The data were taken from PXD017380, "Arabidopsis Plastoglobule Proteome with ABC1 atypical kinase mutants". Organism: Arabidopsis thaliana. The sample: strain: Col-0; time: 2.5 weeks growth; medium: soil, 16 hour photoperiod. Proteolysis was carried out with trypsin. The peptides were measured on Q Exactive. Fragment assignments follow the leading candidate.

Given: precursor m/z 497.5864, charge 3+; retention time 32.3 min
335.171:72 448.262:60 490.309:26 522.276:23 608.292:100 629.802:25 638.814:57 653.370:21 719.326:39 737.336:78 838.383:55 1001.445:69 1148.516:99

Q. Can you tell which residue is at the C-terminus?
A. Lysine, written K.

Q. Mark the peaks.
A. 608.292 y5, 1148.516 y9, 737.336 y6, 335.171 y3, 1001.445 y8, 448.262 y4, 638.814 y10++, 838.383 y7, 719.326 y6-H2O, 490.309 b4, 629.802 y10-H2O++, 653.370 b5

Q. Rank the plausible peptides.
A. TIKFYTEC[Carbamidomethyl]LGMK
Certainty: firm, 99%

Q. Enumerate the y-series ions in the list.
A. y3, y4, y5, y6, y7, y8, y9 and y10.

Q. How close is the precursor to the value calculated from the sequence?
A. m/z (calc) = 497.5842; error = +4.3 ppm.

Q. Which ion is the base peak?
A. m/z: 608.292 | Ion: y5 | Description: the last 5 residues (CLGMK), charge 1+